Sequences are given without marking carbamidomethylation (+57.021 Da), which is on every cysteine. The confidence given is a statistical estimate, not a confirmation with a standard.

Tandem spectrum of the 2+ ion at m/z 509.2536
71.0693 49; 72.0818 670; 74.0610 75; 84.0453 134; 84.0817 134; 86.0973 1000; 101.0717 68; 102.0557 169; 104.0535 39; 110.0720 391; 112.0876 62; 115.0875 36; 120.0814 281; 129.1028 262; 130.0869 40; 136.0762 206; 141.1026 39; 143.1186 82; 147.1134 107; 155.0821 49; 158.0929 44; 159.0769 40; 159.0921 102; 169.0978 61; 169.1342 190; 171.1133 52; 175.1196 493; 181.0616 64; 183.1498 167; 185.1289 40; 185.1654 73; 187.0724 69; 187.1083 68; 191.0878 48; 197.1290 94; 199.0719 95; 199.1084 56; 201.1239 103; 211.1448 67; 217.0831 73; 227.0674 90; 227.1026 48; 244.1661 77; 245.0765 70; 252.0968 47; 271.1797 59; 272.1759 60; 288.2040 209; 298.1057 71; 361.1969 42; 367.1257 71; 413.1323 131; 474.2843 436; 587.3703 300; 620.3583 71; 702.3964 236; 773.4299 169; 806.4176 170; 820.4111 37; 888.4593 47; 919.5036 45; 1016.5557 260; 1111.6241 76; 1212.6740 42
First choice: EDADLWIR
Confidence in the match: 99%
Modified residues: none
Calculated mass: 1016.4927 Da
Matched intensity: 46%
Cleavages seen: 7 of 7
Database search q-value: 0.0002
Species: Streptomyces rimosus
Measured neutral mass: 1016.493 Da
Stretches of unproven order: none
Marked peaks:
imm(E-H2O)	84.0453
imm(L/I)	86.0973
a1	102.0557
imm(R-NH3)	112.0876
y1-NH3	158.0929
int(DA-CO)	159.0769
imm(W)	159.0921
y1	175.1196
int(DA)	187.0724
a2	217.0831
b2-H2O	227.0674
b2	245.0765
y2-NH3	271.1797
y2	288.2040
b3-H2O	298.1057
b4-H2O	413.1323
y3	474.2843
y4	587.3703
y5	702.3964
y6	773.4299
y7	888.4593

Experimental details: Sample organism: Streptomyces rimosus subsp. rimosus. Sample conditions: material: cells. Cleavage enzyme: trypsin. The data come from Q Exactive HF. Fragment m/z values are singly charged equivalents where a charge could be assigned, and as recorded otherwise.